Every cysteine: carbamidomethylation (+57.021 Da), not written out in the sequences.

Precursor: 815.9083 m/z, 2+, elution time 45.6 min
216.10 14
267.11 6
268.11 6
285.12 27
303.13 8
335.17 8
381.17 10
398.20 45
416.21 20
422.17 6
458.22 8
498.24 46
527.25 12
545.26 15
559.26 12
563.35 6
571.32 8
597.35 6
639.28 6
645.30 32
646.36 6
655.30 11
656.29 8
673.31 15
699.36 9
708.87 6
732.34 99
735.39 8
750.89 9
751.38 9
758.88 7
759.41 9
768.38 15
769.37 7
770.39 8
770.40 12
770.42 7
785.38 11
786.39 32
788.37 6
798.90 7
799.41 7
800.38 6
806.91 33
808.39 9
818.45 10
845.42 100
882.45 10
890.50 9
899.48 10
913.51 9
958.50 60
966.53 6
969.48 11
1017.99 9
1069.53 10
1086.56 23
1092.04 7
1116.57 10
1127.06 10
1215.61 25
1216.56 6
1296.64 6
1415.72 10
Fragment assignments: y(3) at 335.17, y(4) at 498.24, y(5) at 645.30, y(6) at 732.34, y(7) at 845.42, y(8) at 958.50, y(9) at 1086.56, y(10) at 1215.61, y(12) at 1415.72, y(13) 2+ at 758.88, b(2) at 216.10, b(3) at 303.13, b(4) at 416.21, b(5) at 545.26, b(6) at 673.31, b(7) at 786.39, b(8) at 899.48, b(11) at 1296.64, y(9)-NH3 at 1069.53, y(12)-H2O 2+ at 699.36, b(3)-H2O at 285.12, b(4)-H2O at 398.20, b(5)-H2O at 527.25, b(6)-H2O at 655.30, b(6)-NH3 at 656.29, b(7)-H2O at 768.38, b(7)-NH3 at 769.37, b(8)-NH3 at 882.45, b(9)-NH3 at 969.48, b(10)-NH3 at 1116.57, precursor-H2O 2+ at 806.91, internal SIEQ at 458.22
ID: NTSIEQLLSFYMGK
Conf.: 99%
Modified residues: none | Elemental formula: C73H115N17O23S | Precursor error: -3.2 ppm | Cleavages seen: 11 of 13 | Measured neutral mass: 1629.802 Da | Stretches of unproven order: M12-K14

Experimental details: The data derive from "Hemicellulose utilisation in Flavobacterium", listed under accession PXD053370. organism=Flavobacterium sp. F52. Experimental condition: material: whole cells; medium: minimal A medium with glucose. The protease used was trypsin. Instrument of acquisition: Orbitrap Fusion.